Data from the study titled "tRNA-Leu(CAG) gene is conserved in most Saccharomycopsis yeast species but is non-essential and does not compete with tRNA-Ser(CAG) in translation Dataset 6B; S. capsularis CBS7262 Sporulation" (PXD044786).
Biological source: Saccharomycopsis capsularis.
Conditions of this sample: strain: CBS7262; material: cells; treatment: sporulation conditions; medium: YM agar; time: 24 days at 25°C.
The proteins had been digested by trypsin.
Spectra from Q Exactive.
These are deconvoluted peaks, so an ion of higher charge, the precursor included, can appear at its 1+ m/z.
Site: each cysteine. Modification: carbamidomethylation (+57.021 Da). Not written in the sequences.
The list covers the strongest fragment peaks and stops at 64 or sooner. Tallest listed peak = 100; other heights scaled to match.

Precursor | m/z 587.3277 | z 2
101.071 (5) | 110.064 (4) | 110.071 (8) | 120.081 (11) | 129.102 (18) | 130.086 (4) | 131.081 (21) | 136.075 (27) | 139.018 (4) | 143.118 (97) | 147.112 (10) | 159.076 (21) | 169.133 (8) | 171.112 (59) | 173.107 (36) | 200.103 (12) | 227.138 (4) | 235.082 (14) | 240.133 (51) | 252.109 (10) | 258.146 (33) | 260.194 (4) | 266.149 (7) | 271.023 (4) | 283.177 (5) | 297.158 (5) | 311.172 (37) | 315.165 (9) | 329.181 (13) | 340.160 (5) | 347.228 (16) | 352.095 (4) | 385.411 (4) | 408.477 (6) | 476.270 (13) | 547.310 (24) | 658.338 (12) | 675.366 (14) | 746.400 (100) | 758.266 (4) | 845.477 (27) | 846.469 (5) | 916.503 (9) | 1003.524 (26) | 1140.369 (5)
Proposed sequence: GLSAVAQAESLK
Match confidence: almost certain
Mods: none; Formula: C50H88N14O18; Monoisotopic mass: 1172.6401 Da; Precursor mass error: +0.6 ppm; Intensity explained: 77%; Protein match: Small ribosomal subunit protein uS3 (DASC09_042380, A0AAV5QRY9); Order not shown by the fragments: G1-L2
Annotated peaks:
mz,ion
101.071,Q immonium
129.102,y1-H2O
130.086,y1-NH3
131.081,internal SA-CO
143.118,a2
147.112,y1
159.076,internal SA
171.112,b2
200.103,internal AQ
240.133,b3-H2O
258.146,b3
260.194,y2
311.172,b4-H2O
329.181,b4
347.228,y3
476.270,y4
547.310,y5
658.338,y6-NH3
675.366,y6
746.400,y7
845.477,y8
916.503,y9
1003.524,y10